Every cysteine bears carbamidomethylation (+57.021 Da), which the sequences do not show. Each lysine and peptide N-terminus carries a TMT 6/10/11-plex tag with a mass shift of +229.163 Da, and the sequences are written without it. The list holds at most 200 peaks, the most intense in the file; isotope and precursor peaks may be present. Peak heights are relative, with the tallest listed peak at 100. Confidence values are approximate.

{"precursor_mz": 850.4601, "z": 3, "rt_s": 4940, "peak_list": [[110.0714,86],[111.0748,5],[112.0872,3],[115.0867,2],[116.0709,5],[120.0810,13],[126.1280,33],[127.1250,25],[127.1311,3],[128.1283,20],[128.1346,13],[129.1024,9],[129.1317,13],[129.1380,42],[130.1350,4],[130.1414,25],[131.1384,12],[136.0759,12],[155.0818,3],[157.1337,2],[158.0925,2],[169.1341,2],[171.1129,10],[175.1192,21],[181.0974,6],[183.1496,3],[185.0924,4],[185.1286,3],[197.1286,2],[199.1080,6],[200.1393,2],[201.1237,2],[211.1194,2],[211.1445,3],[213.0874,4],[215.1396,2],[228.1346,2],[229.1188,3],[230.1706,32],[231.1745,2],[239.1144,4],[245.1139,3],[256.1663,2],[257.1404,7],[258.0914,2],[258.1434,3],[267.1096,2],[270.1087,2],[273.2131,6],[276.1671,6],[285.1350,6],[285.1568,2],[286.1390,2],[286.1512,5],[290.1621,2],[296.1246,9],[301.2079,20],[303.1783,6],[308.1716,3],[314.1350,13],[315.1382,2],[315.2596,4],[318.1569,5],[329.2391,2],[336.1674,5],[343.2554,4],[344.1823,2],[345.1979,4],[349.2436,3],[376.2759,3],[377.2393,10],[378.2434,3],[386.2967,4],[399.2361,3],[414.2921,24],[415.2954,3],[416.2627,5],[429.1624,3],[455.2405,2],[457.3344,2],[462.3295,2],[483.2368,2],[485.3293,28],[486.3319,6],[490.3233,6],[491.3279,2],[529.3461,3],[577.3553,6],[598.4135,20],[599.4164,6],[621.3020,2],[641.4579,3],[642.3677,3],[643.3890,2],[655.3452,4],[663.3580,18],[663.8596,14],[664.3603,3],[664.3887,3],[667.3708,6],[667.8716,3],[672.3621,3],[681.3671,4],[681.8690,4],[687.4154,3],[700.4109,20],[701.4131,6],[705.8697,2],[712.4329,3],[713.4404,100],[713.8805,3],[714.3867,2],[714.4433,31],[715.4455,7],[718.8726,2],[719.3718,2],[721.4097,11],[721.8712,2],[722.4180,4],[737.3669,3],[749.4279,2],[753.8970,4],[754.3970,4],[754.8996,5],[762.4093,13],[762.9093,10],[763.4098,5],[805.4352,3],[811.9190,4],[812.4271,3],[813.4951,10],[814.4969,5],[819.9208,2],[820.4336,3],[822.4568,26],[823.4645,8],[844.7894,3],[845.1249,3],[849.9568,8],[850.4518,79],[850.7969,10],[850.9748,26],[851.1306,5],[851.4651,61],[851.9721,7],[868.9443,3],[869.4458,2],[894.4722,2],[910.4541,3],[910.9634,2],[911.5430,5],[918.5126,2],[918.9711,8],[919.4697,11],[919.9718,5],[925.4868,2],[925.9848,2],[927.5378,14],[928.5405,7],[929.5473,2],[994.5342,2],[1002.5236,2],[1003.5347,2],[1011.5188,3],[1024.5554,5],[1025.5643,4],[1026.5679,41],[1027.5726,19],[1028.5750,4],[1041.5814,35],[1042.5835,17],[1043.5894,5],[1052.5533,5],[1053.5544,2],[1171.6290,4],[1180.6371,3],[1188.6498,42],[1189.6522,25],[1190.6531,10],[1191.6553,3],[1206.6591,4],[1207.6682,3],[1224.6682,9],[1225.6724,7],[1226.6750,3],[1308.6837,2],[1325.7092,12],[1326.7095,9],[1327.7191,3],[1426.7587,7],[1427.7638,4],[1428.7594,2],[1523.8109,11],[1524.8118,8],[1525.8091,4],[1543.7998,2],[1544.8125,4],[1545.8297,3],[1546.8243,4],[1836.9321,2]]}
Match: AIALDPTDPTHFNNLGNLLQR (confident)
Theoretical neutral mass: 2548.3601 Da | Precursor error: -0.6 ppm | Explained intensity: 79% | Backbone bonds with an ion: 19 of 20 | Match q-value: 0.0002 | Neutral mass: 2548.358 Da | Order not shown by the fragments: P6-T7
What each peak is: 110.0714 imm. H | 111.0748 imm. H 13C | 112.0872 imm. R-NH3 | 120.0810 imm. F | 126.1280 tag reporter | 127.1250 tag reporter | 127.1311 tag reporter | 128.1283 tag reporter | 128.1346 tag reporter | 129.1317 tag reporter | 129.1380 tag reporter | 130.1350 tag reporter | 130.1414 tag reporter | 131.1384 tag reporter | 157.1337 internal IA-CO | 158.0925 y1-NH3 | 171.1129 internal LG | 175.1192 y1 | 181.0974 internal PT-H2O | 185.0924 internal DP-CO | 185.1286 internal IA | 199.1080 internal PT | 200.1393 internal NL-CO | 201.1237 internal LD-CO | 211.1194 internal TH-CO | 213.0874 internal DP | 228.1346 internal NL | 229.1188 internal LD | 230.1706 tag ion | 231.1745 tag ion 13C | 239.1144 internal TH | 257.1404 internal HF-CO | 258.1434 internal HF-CO 13C | 273.2131 a1 | 285.1350 internal HF | 285.1568 internal NLG | 286.1390 internal HF 13C | 286.1512 y2-NH3 | 296.1246 internal DPT-H2O | 301.2079 b1 | 303.1783 y2 | 314.1350 internal DPT | 315.1382 internal DPT 13C | 318.1569 internal PTH-H2O | 336.1674 internal PTH | 386.2967 a2 | 399.2361 y3-NH3 | 414.2921 b2 | 415.2954 b2 13C | 416.2627 y3 | 429.1624 internal DPTD | 457.3344 a3 | 483.2368 internal PTHF | 485.3293 b3 | 486.3319 b3 13C | 529.3461 y4 | 598.4135 b4 | 599.4164 b4 13C | 643.3890 y5 | 663.3580 y11++ | 663.8596 y11++ 13C | 664.3603 y11++ 13C2 | 672.3621 b11-H2O++ | 681.3671 b11++ | 681.8690 b11++ 13C | 700.4109 y6 | 701.4131 y6 13C | 713.4404 b5 | 713.8805 y12++ | 714.3867 y12++ 13C | 714.4433 b5 13C | 715.4455 b5 13C2 | 753.8970 y13-NH3++ | 754.3970 y13-NH3++ 13C | 754.8996 b12++ | 762.4093 y13++ | 762.9093 y13++ 13C | 763.4098 y13++ 13C2 | 811.9190 b13++ | 812.4271 b13++ 13C | 813.4951 y7 | 814.4969 y7 13C | 819.9208 y14++ | 820.4336 y14++ 13C | 844.7894 parent-NH3+++ | 845.1249 parent-NH3+++ 13C | 850.4518 parent+++ | 850.7969 parent+++ 13C | 851.1306 parent+++ 13C2 | 868.9443 b14++ | 869.4458 b14++ 13C | 910.4541 y16-NH3++ | 910.9634 y16-NH3++ 13C | 911.5430 b7 | 918.9711 y16++ | 919.4697 y16++ 13C | 919.9718 y16++ 13C2 | 925.4868 b15++ | 925.9848 b15++ 13C | 927.5378 y8 | 928.5405 y8 13C | 929.5473 y8 13C2 | 1024.5554 y9-NH3 | 1025.5643 y9-NH3 13C | 1026.5679 b8 | 1027.5726 b8 13C | 1028.5750 b8 13C2 | 1041.5814 y9 | 1042.5835 y9 13C | 1043.5894 y9 13C2 | 1171.6290 y10-NH3 | 1188.6498 y10 | 1189.6522 y10 13C | 1190.6531 y10 13C2 | 1191.6553 y10 13C3 | 1206.6591 b10-H2O | 1207.6682 b10-H2O 13C | 1224.6682 b10 | 1225.6724 b10 13C | 1226.6750 b10 13C2 | 1308.6837 y11-NH3 | 1325.7092 y11 | 1326.7095 y11 13C | 1327.7191 y11 13C2 | 1426.7587 y12 | 1427.7638 y12 13C | 1428.7594 y12 13C2 | 1523.8109 y13 | 1524.8118 y13 13C | 1525.8091 y13 13C2 | 1836.9321 y16

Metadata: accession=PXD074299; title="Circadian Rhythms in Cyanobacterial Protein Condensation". The sample was taken from Synechococcus elongatus PCC 7942 = FACHB-805. Sample conditions: strain: PCC 7942; time: dawn; extract: soluble supernatant fraction. Digest: trypsin. How were the spectra acquired? On Orbitrap Fusion Lumos, using HCD.